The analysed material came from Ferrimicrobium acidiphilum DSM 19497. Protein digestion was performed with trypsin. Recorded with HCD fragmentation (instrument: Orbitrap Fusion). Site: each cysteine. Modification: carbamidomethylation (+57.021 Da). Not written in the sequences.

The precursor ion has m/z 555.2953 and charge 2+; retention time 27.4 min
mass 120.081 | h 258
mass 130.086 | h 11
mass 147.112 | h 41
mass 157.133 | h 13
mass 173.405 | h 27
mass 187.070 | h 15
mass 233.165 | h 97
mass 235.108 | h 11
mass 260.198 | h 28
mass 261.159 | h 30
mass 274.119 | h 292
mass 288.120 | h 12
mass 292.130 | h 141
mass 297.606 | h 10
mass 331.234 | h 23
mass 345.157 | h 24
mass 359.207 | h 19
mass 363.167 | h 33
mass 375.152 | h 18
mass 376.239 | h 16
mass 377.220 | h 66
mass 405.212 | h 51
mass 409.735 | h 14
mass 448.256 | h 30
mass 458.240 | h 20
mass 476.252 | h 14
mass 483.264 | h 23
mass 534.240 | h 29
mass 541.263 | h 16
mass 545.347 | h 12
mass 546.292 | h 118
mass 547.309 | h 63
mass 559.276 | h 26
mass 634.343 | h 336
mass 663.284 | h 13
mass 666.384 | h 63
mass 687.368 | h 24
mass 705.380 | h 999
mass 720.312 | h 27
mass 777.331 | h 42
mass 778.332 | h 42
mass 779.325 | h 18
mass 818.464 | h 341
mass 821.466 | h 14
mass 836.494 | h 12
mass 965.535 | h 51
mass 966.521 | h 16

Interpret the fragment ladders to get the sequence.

Precursor m/z 555.2953 at 2+ works out to 1108.576 Da neutral mass.

y series, read from the C-terminus, beginning at water plus a proton (19.018):
y1 147.112: +128.094 = K
y2 260.198: +113.086 = L/I
y3 331.234: +71.036 = A
y5 547.309: +216.075 = possibly D + T, or E + S
y6 634.343: +87.034 = S
y7 705.380: +71.037 = A
y8 818.464: +113.084 = L/I
y9 965.535: +147.071 = F
Taking the last y ion from MH+ leaves 144.05 = possibly G + S

Beginning at a proton (1.007), read the b ions from the N-terminus:
b? 292.130: +291.123 = possibly Q + Y
b? 405.212: +113.082 = L/I
b? 476.252: +71.040 = A

These steps get as far as <144.05>FLAS<216.075>ALK, leaving the gaps open. L is written for L/I.

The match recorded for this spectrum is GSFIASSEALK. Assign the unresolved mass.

GS accounts for the 144.05 gap (calc. 144.053).
SE accounts for the 216.075 gap (calc. 216.075).
Peptide mass: 1108.576 Da (calculated).

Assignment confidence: 0.99
Peak annotations: 120.081 -> immonium F; 130.086 -> y(1)-NH3; 147.112 -> y(1); 233.165 -> int FI-CO; 235.108 -> int SF; 260.198 -> y(2); 261.159 -> int FI; 274.119 -> b(3)-H2O; 288.120 -> int SEA; 292.130 -> b(3); 331.234 -> y(3); 375.152 -> int ASSE; 377.220 -> a(4); 405.212 -> b(4); 409.735 -> y(8)++; 448.256 -> a(5); 458.240 -> b(5)-H2O; 476.252 -> b(5); 483.264 -> y(9)++; 546.292 -> p-H2O++; 547.309 -> y(5); 634.343 -> y(6); 687.368 -> y(7)-H2O; 705.380 -> y(7); 818.464 -> y(8); 965.535 -> y(9)